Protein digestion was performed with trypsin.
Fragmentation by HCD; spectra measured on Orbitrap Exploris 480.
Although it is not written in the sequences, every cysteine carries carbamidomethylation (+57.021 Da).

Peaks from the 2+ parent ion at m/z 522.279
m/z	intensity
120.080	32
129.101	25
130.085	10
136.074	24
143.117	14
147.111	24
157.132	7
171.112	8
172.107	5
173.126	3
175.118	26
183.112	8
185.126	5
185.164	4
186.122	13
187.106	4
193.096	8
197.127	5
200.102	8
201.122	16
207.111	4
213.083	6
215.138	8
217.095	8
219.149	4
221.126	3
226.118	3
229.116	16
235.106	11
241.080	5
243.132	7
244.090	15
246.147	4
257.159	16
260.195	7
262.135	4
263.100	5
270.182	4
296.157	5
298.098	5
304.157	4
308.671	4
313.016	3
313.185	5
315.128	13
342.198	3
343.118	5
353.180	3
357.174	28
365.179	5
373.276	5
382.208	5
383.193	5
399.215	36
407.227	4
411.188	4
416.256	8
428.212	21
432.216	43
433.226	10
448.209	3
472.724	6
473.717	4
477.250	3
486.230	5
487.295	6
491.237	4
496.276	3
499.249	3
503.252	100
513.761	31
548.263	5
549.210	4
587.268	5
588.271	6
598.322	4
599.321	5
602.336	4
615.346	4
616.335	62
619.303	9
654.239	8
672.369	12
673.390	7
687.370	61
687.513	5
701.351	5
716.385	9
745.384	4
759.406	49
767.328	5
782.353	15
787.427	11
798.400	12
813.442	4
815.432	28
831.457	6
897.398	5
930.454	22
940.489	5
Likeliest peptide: LDQAIAGAER (almost certain, 99%)
Monoisotopic mass: 1042.5407 Da
Intensity explained: 50%
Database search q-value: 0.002
Precursor neutral mass: 1042.543 Da
Peak labels:
y1 +R: 175.118
y2 +E: 304.157
y4 +GA: 432.216
y5 +A: 503.252
y6 +I: 616.335
y6²⁺: 308.671
y7 +A: 687.370
y8 +Q: 815.432
y9 +D: 930.454
b2 +LD: 229.116
b3 +Q: 357.174
b4 +A: 428.212
y5-NH3: 486.230
y6-H2O: 598.322
y8-NH3: 798.400
y8-H2O²⁺: 399.215
b4-NH3: 411.188
a2: 201.122
precursor-NH3²⁺: 513.761
int(AI-CO): 157.132
int(QA-CO): 172.107
int(AI): 185.126
int(QA): 200.102
int(DQ): 244.090
int(QAI): 313.185
int(DQA): 315.128